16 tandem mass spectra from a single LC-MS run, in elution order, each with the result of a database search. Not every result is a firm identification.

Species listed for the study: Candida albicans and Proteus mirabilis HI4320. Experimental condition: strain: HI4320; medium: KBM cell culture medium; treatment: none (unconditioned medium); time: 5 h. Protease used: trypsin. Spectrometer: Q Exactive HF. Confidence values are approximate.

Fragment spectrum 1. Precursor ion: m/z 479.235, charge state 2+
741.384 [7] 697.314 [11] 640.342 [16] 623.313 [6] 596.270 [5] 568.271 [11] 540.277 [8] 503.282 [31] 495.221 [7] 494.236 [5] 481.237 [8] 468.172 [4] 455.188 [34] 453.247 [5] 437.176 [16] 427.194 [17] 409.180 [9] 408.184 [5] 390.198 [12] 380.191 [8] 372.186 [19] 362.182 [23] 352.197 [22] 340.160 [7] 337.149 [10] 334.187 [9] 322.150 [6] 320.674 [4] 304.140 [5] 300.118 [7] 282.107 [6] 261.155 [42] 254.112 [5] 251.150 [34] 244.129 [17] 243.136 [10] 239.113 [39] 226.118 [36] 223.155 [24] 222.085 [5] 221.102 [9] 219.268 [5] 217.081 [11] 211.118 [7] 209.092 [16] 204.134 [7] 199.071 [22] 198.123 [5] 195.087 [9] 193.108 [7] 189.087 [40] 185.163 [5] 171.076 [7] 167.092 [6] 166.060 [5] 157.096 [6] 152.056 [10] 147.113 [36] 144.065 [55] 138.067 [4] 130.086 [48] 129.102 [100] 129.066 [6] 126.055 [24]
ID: DTTHLENK 0.99
Ion assignments:
mz,ion
129.102,y1-H2O
130.086,y1-NH3
147.113,y1
189.087,a2
199.071,b2-H2O
211.118,int TH-CO
217.081,b2
221.102,int TH-H2O
223.155,int HL-CO
239.113,int TH
243.136,y4-H2O^2
244.129,y2-NH3
251.150,int HL
261.155,y2
300.118,b3-H2O
320.674,y5^2
322.150,int TTH-H2O
334.187,int THL-H2O
340.160,int TTH
352.197,int THL
362.182,int HLE-H2O
372.186,y3-H2O
380.191,int HLE
390.198,y3
427.194,a4
437.176,b4-H2O
453.247,int TTHL
455.188,b4
481.237,int THLE
494.236,int HLEN
503.282,y4
540.277,a5
568.271,b5
623.313,y5-NH3
640.342,y5
697.314,b6
741.384,y6

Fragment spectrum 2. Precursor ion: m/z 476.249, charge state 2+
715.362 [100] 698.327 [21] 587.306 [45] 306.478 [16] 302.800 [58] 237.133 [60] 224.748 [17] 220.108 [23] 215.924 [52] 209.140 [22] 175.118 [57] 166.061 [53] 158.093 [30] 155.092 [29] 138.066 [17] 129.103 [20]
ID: VHQGHFAR 0.90
Ion assignments:
mz,ion
158.093,y1-NH3
175.118,y1
209.140,a2
237.133,b2
587.306,y5
698.327,y6-NH3
715.362,y6

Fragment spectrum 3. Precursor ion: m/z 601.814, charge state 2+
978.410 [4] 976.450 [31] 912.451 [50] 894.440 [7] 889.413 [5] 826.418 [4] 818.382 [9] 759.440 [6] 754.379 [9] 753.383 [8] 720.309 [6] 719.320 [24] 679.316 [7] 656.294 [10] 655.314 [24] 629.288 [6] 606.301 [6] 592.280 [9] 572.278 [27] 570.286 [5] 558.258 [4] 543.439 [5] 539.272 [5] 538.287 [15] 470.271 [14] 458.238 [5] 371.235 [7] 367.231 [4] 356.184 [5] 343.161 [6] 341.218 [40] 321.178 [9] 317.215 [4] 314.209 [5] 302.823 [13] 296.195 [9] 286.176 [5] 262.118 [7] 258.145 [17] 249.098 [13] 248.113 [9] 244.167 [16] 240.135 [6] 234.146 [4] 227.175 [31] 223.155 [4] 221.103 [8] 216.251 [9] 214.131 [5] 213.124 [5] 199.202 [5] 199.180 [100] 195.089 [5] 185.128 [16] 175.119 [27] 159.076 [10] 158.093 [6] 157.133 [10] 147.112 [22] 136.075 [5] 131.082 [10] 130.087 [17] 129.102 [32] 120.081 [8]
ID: LISAVM[+15.9949]GGHSSK 0.99
Ion assignments:
mz,ion
129.102,y1-H2O
130.087,y1-NH3
147.112,y1
199.180,a2
227.175,b2
234.146,y2
240.135,int SAV-H2O
258.145,int SAV
296.195,b3-H2O
314.209,b3
321.178,y3
367.231,b4-H2O
458.238,y4
572.278,y6
655.314,y7-CH4SO
719.320,y7
754.379,y8-CH4SO
818.382,y8
889.413,y9
912.451,y10-CH4SO
976.450,y10

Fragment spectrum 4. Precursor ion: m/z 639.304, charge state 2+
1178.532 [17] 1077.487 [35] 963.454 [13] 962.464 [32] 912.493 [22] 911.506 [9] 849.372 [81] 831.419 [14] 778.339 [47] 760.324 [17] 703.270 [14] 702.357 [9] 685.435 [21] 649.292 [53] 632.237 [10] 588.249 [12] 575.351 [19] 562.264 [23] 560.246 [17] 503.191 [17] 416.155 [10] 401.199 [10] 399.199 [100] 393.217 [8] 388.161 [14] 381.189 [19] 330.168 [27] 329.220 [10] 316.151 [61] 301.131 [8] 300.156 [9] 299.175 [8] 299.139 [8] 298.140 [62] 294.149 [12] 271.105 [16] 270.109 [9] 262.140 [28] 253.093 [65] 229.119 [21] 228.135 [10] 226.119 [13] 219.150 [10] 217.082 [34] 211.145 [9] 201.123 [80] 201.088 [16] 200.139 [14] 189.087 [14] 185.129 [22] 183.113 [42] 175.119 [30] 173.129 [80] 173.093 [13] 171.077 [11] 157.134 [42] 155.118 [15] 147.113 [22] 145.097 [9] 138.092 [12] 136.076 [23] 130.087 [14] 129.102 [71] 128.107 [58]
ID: VTDLAESYHDK 0.99
Ion assignments:
mz,ion
129.102,y1-H2O
130.087,y1-NH3
136.076,Y immonium
147.113,y1
157.134,int LA-CO
173.093,int AE-CO
173.129,a2
183.113,b2-H2O
185.129,int LA
189.087,int TD-CO
201.088,int AE
201.123,b2
217.082,int TD
229.119,int DL
253.093,int HD
262.140,y2
298.140,b3-H2O
300.156,int DLA
301.131,int YH
316.151,b3
330.168,int TDL
381.189,y3-H2O
388.161,int SYH
399.199,y3
416.155,int YHD
503.191,int SYHD
562.264,y4
649.292,y5
760.324,y6-H2O
778.339,y6
849.372,y7
962.464,y8
1077.487,y9
1178.532,y10

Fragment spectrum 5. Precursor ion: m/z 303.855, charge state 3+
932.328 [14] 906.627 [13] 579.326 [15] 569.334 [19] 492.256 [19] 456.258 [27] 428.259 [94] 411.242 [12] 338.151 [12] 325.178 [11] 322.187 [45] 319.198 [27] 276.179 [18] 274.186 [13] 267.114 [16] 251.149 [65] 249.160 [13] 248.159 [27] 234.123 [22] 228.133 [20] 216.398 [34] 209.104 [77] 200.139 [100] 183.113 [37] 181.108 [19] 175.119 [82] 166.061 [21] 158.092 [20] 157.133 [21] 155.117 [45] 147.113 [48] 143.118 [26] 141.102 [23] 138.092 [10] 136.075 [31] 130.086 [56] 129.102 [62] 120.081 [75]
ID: INILHATK 0.99
Ion assignments:
mz,ion
129.102,y1-H2O
130.086,y1-NH3
147.113,y1
200.139,a2
228.133,b2
248.159,y2
319.198,y3
322.187,int LHA
456.258,y4
569.334,y5

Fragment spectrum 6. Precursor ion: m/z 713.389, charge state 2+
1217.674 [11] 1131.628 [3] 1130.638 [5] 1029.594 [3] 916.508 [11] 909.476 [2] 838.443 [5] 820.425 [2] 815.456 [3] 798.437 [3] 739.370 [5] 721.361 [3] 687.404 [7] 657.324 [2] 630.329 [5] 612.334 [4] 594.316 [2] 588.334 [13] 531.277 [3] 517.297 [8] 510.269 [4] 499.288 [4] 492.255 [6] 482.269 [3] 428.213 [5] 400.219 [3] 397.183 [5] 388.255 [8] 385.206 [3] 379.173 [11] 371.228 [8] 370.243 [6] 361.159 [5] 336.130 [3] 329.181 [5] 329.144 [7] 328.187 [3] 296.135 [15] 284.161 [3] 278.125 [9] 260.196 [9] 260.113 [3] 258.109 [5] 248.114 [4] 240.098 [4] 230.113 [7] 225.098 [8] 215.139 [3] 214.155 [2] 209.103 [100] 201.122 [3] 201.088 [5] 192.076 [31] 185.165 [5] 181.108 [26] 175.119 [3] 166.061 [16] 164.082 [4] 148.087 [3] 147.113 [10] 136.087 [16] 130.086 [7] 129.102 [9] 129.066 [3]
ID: AHSTITQVAEQIK 0.99
Ion assignments:
mz,ion
129.102,y1-H2O
130.086,y1-NH3
147.113,y1
181.108,a2
201.088,int AE
209.103,b2
215.139,int TI
225.098,int HS
230.113,int TQ
240.098,int EQ-H2O
258.109,int EQ
260.196,y2
278.125,b3-H2O
296.135,b3
329.144,int AEQ
329.181,int TQV
370.243,y3-H2O
371.228,y3-NH3
379.173,b4-H2O
388.255,y3
397.183,b4
400.219,int TQVA
428.213,int QVAE
482.269,a5
492.255,b5-H2O
499.288,y4-H2O
510.269,b5
517.297,y4
588.334,y5
687.404,y6
721.361,b7-H2O
739.370,b7
798.437,y7-NH3
815.456,y7
820.425,b8-H2O
838.443,b8
909.476,b9
916.508,y8
1029.594,y9
1130.638,y10
1217.674,y11

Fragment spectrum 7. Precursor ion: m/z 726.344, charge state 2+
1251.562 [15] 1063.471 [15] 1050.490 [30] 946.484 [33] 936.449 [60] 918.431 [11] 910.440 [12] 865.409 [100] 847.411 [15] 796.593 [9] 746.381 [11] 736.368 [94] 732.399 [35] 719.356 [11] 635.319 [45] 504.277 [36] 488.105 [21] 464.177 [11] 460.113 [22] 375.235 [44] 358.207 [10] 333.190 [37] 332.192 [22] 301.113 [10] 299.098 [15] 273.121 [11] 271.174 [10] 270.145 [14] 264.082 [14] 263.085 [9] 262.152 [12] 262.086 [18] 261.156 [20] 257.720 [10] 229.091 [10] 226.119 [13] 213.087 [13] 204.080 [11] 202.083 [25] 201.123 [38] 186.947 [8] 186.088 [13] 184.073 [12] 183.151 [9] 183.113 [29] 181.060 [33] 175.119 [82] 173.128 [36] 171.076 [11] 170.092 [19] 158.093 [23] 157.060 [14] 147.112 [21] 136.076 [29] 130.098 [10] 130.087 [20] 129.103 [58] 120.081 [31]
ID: LSSNNAETMESLR 0.99
Ion assignments:
mz,ion
158.093,y1-NH3
173.128,a2
175.119,y1
183.113,b2-H2O
184.073,int SN-H2O
186.088,int NA
201.123,b2
202.083,int SN
229.091,int NN
270.145,b3-H2O
271.174,y2-NH3
358.207,y3-NH3
375.235,y3
504.277,y4
635.319,y5
736.368,y6
865.409,y7
918.431,y8-H2O
936.449,y8
1050.490,y9
1251.562,y11

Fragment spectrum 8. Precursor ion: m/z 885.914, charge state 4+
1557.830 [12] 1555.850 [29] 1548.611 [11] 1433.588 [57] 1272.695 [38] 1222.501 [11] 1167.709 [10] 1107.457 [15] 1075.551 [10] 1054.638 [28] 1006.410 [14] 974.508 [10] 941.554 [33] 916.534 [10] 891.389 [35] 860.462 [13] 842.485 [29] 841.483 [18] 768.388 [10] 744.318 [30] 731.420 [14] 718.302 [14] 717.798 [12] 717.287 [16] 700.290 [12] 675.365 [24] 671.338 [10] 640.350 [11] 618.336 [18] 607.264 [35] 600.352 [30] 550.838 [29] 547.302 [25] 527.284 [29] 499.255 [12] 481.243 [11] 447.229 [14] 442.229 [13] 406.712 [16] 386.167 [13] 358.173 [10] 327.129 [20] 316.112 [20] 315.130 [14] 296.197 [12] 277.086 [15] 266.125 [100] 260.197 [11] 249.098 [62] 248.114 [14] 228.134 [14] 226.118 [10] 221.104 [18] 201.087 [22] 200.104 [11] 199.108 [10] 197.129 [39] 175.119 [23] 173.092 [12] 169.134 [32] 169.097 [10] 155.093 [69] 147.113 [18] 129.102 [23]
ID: HQPALQHAIENTPVVSAQADPNDTDFHC[+57.0215]NSAR 0.90
Ion assignments:
mz,ion
175.119,y1
248.114,b2-H2O
249.098,b2-NH3
266.125,b2
296.197,int PVV
315.130,int QAD
327.129,int DPN
358.173,int SAQA
386.167,int AQAD
406.712,b7^2
442.229,b8^2
447.229,y4
547.302,b5
607.264,y5
618.336,int PALQHA
675.365,b6
717.287,y12^2
744.318,y6
891.389,y7
1006.410,y8
1107.457,y9
1222.501,y10
1433.588,y12
1548.611,y13
Probably mixed in: AEDMGTLIVNKPQSLR/2 at m/z 886.47, with b2 201.087, b3 316.112, b7 718.302, y7 842.485, y8 941.554, y9 1054.638

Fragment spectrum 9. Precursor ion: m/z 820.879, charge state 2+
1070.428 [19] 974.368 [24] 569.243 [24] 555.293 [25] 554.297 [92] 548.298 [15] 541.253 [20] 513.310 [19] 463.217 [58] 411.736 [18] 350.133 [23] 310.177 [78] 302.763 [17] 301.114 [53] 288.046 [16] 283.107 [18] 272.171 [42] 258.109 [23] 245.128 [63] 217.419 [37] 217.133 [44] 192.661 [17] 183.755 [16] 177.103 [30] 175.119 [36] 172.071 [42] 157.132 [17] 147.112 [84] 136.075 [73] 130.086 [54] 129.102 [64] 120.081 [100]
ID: NGEAFHTGC[+57.0215]IPFYK 0.90
Ion assignments:
mz,ion
120.081,F immonium
129.102,y1-H2O
130.086,y1-NH3
136.075,Y immonium
147.112,y1
172.071,b2
217.133,int PF-CO
245.128,int PF
258.109,int GEA
283.107,b3-H2O
301.114,b3
310.177,y2
554.297,y4
974.368,b9
1070.428,b10-NH3

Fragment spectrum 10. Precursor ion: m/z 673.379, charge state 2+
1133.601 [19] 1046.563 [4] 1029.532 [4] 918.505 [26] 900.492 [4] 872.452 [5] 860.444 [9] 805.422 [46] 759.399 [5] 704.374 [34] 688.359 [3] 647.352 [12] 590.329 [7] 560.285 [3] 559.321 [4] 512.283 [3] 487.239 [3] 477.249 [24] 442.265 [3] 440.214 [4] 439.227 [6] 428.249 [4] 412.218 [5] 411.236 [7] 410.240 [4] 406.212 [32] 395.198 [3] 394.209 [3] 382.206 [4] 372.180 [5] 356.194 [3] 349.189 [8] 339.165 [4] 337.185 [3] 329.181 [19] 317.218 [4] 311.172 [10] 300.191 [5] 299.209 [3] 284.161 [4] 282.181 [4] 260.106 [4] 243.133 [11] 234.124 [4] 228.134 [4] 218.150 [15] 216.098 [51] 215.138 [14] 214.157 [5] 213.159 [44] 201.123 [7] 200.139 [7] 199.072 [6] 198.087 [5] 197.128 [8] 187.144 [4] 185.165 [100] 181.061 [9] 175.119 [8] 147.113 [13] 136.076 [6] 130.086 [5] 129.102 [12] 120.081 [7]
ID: VISQLTGGLAGMAK 0.99
Ion assignments:
mz,ion
129.102,y1-H2O
130.086,y1-NH3
147.113,y1
185.165,a2
187.144,int LT-CO
197.128,int LT-H2O
198.087,int SQ-H2O
200.139,y2-H2O
201.123,y2-NH3
213.159,b2
215.138,int LT
216.098,int SQ
218.150,y2
228.134,int GGL
260.106,int AGM
282.181,b3-H2O
300.191,b3
311.172,int ISQ-H2O
329.181,int ISQ
349.189,y3
394.209,y9-H2O^2
406.212,y4
410.240,b4-H2O
428.249,b4
442.265,int ISQL
477.249,y5
590.329,y6
647.352,y7
704.374,y8
805.422,y9
900.492,y10-H2O
918.505,y10
1029.532,y11-NH3
1046.563,y11
1133.601,y12

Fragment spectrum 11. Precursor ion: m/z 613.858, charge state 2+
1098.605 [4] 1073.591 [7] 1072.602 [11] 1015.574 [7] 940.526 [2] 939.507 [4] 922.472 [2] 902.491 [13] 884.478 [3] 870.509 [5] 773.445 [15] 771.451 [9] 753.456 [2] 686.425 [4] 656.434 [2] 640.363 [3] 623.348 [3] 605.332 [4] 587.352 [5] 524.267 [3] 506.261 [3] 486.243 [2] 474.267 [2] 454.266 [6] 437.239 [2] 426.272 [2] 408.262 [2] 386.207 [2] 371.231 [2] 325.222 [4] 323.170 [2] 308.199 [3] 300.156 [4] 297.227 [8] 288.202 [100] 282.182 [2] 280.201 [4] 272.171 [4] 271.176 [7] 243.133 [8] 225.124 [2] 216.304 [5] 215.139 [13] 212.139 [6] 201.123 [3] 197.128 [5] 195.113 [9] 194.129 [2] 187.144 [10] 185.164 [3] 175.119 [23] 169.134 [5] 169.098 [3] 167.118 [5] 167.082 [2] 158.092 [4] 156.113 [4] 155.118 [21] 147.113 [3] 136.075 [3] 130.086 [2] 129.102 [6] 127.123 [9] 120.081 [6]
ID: KDSIPDLIGIR 0.90
Ion assignments:
mz,ion
158.092,y1-NH3
175.119,y1
271.176,y2-NH3
288.202,y2
524.267,b5-NH3
686.425,y6
922.472,b9-NH3
939.507,b9
1098.605,y10

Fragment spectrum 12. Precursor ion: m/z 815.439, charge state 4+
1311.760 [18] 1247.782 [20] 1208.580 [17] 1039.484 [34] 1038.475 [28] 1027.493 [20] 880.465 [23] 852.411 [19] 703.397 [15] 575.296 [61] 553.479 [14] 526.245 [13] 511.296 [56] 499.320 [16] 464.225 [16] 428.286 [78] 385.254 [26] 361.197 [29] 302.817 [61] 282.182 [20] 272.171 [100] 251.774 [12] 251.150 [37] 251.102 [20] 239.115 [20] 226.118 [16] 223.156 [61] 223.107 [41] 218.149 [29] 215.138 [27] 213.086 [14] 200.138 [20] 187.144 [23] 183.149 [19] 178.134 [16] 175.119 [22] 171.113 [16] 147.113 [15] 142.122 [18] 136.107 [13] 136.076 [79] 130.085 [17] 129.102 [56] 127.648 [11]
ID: HIQVTGSEGELGIYPQHTPLLTAIKPGM[+15.9949]VR 0.90
Ion assignments:
mz,ion
136.076,Y immonium
175.119,y1
223.156,a2
251.150,b2
361.197,b3-H2O
464.225,int PQHT
511.296,y5-CH4SO
575.296,y5
703.397,y6
852.411,b8
1038.475,b10
1039.484,b10+i
1208.580,b12
1247.782,y12-CH4SO
1311.760,y12

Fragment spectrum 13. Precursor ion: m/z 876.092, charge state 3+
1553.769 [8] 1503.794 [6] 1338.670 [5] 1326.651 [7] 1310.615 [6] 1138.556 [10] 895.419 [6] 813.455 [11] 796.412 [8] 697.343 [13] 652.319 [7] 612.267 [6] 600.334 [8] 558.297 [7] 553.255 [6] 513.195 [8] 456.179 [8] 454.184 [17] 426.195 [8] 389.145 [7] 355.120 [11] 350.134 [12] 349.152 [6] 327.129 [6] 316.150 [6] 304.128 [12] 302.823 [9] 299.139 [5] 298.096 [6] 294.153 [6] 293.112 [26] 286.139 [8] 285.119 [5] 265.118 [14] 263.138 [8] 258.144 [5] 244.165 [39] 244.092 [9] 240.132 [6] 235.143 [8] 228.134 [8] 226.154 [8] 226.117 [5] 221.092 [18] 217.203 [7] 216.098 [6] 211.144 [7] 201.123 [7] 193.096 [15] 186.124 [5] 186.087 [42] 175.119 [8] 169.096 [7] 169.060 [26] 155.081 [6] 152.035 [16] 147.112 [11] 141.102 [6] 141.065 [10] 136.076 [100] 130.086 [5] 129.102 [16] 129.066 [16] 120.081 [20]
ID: GQYGYEYVLNTSINEVVC[+57.0215]HGVPK 0.90
Ion assignments:
mz,ion
129.102,y1-H2O
130.086,y1-NH3
136.076,Y immonium
147.112,y1
169.060,b2-NH3
186.087,b2
226.154,y2-H2O
244.165,y2
294.153,int HGV
349.152,b3
350.134,int GYE
355.120,int C[+57.0215]HG
389.145,b4-NH3
454.184,int VC[+57.0215]HG
456.179,int YEY
513.195,int YGYE
697.343,y6
796.412,y7
1138.556,y10
1338.670,y12
1553.769,y14

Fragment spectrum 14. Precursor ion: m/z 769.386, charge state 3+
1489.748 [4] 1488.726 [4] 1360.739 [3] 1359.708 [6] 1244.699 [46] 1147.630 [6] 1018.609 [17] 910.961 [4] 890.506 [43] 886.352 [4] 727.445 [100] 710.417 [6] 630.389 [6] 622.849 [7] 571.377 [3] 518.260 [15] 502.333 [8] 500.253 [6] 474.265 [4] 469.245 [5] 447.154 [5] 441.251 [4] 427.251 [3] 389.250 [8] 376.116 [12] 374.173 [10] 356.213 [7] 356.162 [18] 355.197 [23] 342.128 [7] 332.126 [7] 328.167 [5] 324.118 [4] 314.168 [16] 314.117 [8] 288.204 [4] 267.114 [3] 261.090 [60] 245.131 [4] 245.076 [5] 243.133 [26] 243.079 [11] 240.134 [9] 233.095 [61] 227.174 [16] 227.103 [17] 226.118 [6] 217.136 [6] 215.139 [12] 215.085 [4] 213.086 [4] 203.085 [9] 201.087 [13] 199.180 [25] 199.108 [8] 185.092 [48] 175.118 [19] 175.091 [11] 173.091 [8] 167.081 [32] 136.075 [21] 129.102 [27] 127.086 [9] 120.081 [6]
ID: EMLLEAMEDPEKYPQLTIR 0.99
Ion assignments:
mz,ion
136.075,Y immonium
173.091,int EA-CO
175.091,int AM-CO
175.118,y1
185.092,int DP-CO
199.108,int PE-CO
199.180,int LL-CO
201.087,int EA
203.085,int AM
213.086,int DP
215.139,int LT
217.136,int ML-CO
226.118,int PQ
227.103,int PE
227.174,int LL
233.095,a2
243.079,b2-H2O
243.133,int LE
245.076,int ED
245.131,int ML
261.090,b2
288.204,y2
314.117,int EAM-H2O
314.168,int LEA
324.118,int EDP-H2O
332.126,int EAM
342.128,int EDP
355.197,int PEK
356.162,b3-H2O
374.173,b3
376.116,int MED
389.250,y3
427.251,int LLEA
447.154,int AMED
469.245,b4-H2O
502.333,y4
518.260,int PEKY
622.849,y10^2
630.389,y5
710.417,y6-NH3
727.445,y6
890.506,y7
1018.609,y8
1147.630,y9
1244.699,y10
1359.708,y11

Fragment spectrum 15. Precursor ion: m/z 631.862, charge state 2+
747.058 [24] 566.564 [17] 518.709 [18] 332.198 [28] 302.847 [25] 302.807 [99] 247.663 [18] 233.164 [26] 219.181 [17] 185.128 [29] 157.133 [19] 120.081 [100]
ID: LAFIALQDMIK 0.60
Ion assignments:
mz,ion
120.081,F immonium
157.133,a2
185.128,b2
332.198,b3

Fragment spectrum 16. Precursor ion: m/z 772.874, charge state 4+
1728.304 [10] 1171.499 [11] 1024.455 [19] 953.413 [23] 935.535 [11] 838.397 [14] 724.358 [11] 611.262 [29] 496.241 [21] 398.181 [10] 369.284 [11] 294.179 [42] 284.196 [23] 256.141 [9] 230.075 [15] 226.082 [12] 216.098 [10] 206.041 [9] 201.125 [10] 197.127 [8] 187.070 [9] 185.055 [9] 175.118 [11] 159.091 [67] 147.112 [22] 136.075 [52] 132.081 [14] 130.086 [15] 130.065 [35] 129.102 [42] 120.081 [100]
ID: LGIVKPWNSTWYAGTNEFADNLDSDFK 0.90
Ion assignments:
mz,ion
120.081,F immonium
129.102,y1-H2O
130.086,y1-NH3
136.075,Y immonium
147.112,y1
159.091,W immonium
187.070,int AD
216.098,int TN
230.075,int DN
284.196,b3
294.179,y2
398.181,int PWN
496.241,y4
611.262,y5
724.358,y6
838.397,y7
953.413,y8
1024.455,y9